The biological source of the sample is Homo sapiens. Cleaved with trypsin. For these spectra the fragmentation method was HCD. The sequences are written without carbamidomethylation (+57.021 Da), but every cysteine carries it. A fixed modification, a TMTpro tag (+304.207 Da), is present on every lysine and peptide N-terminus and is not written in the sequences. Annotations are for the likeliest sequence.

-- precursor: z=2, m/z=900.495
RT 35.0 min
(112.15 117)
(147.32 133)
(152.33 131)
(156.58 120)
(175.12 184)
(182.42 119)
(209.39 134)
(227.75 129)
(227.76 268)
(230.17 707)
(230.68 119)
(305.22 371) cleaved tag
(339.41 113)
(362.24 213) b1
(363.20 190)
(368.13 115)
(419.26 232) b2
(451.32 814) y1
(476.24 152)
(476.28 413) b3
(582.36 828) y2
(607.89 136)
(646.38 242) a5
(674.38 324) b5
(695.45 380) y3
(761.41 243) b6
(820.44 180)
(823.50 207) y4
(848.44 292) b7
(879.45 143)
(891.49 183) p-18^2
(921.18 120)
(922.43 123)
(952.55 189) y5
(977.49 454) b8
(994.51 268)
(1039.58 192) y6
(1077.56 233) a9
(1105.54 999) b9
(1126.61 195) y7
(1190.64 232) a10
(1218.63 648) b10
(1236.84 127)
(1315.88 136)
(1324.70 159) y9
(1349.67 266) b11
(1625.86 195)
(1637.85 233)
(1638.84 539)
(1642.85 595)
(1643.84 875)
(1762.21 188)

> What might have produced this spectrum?
GGGPTSSEQIMK
Estimated probability: 99%
Lower-ranked matches: none